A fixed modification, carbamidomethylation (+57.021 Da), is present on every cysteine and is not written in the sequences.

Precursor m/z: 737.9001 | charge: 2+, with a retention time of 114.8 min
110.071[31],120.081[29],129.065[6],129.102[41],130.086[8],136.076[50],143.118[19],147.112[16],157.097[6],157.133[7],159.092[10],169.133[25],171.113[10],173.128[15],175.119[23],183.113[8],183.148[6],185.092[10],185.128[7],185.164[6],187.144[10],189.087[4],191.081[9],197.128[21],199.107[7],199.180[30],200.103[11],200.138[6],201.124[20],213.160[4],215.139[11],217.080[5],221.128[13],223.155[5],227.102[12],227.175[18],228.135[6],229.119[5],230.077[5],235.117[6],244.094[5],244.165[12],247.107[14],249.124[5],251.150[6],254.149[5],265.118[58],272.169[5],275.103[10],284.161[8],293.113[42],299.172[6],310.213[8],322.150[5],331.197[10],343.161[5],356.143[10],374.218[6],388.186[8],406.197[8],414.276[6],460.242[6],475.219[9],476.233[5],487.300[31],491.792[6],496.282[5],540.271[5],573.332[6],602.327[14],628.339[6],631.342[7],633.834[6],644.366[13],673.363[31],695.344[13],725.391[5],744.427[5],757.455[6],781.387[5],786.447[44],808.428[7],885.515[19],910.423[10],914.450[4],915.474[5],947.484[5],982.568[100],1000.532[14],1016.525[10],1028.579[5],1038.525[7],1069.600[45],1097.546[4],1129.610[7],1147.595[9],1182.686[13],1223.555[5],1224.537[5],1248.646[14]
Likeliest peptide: EYLSPVLADLAQR
Chance of being right: 99%
Close rivals: none found
Mods: none
Formula: C66H107N17O21
Calculated monoisotopic mass: 1473.7827 Da
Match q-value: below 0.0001
Protein: Ribosome-releasing factor 2, mitochondrial (Gfm2, Q8R2Q4)
Protein's organism: Mus musculus
Observed mass: 1473.786 Da
Order taken from the database: E1-Y2, A11-Q12
Fragment ions:
immonium Y 136.076
y(1) 175.119
a(2) 265.118
b(2)-18 275.103
int SPV 284.161
b(2) 293.113
int PVL 310.213
y(3) 374.218
b(3)-18 388.186
b(3) 406.197
b(4)-18 475.219
y(4) 487.300
y(9)^2 491.792
y(5) 602.327
y(6) 673.363
y(7) 786.447
y(8) 885.515
y(9) 982.568
y(10) 1069.600
y(11) 1182.686
Likely also present: ILTFDQLALESPK (2+), giving y(1) 147.112, b(2) 227.175, y(2) 244.165, y(3) 331.197, y(4) 460.242, y(6) 644.366, y(9) 1000.532, y(10) 1147.595, y(11) 1248.646

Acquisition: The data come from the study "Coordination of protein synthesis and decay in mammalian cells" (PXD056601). In terms of species, the sample is from Mus musculus. Proteins were cut into peptides with trypsin. Instrument and fragmentation method: Orbitrap Exploris 480, HCD.